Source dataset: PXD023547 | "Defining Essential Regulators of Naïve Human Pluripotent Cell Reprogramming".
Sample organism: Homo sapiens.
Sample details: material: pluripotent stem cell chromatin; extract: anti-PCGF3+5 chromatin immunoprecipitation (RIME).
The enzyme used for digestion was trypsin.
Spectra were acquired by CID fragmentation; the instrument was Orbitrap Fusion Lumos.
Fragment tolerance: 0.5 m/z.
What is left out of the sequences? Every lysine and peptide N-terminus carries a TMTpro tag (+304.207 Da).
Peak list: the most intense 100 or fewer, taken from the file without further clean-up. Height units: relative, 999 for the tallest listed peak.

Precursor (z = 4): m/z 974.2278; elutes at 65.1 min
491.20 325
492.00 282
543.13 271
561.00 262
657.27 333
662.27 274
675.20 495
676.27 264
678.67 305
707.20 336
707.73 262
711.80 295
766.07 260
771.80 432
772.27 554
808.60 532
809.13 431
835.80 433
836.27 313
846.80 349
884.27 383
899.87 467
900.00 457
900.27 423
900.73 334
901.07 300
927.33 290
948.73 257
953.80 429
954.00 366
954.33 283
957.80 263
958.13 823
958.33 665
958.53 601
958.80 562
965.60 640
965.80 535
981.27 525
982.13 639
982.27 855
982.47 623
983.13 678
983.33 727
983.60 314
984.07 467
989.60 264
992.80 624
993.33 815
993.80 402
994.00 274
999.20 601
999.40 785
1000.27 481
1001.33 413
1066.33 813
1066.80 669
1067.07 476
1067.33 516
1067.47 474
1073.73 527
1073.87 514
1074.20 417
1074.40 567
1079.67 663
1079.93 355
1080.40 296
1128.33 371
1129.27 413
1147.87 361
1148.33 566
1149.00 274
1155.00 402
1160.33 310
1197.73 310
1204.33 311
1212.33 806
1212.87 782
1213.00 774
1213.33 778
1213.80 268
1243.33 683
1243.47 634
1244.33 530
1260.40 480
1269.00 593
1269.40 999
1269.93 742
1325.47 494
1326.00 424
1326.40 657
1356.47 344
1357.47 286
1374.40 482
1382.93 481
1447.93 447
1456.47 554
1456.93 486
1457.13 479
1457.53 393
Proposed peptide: ADNN[+0.9840]FN[+0.9840]KEQQNAFYEILNMPNLNEEQR
Match probability: 20%
Also possible: ADN[+0.9840]NFN[+0.9840]KEQQNAFYEILNMPNLNEEQR - 15%; ADNNFN[+0.9840]KEQQN[+0.9840]AFYEILNMPNLNEEQR - 15%; ADN[+0.9840]N[+0.9840]FNKEQQNAFYEILNMPNLNEEQR - 5%
Positional isomers that this scan does not fully resolve.
Observed mass: 3892.882 Da
Peak identities (best match): b2 = 491.20, y4-H2O = 543.13, y4 = 561.00, y5 = 675.20, y5 M+1 = 676.27, b7^2 = 707.73, a6 = 954.33, b11^2 = 957.80, b6 = 982.27, y8 = 999.40, y8 M+1 = 1000.27, b13^2 = 1066.33, b14^2 = 1147.87, b16^2 = 1269.00, b17^2 = 1325.47, y21^2 = 1456.93